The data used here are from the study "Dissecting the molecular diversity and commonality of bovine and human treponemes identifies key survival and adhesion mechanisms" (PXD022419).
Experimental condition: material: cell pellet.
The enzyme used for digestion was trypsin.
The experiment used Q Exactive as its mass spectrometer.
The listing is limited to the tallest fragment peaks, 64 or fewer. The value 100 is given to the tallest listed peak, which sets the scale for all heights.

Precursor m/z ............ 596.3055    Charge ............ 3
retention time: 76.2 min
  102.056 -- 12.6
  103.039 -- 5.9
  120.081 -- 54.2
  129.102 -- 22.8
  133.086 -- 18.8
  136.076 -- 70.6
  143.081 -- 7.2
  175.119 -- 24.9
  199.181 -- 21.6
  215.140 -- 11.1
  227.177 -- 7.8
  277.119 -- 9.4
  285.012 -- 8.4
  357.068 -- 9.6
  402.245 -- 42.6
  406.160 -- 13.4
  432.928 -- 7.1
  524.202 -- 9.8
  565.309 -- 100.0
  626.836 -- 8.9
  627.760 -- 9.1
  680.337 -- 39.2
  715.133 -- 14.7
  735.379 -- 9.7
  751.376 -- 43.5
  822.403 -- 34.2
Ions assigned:
565.309,y(5)
136.076,imm(Y)
120.081,imm(F)
751.376,y(7)
402.245,y(4)
680.337,y(6)
822.403,y(8)
175.119,y(1)
199.181,a(2)
406.160,int. FEE
102.056,imm(E)
277.119,int. FE
227.177,b(2)
143.081,int. AA
Ranking:
  ILGYFEELAADYGAVR	0.90
PTMs: none
Precursor error: +0.5 ppm
Backbone bonds with an ion: 7 of 15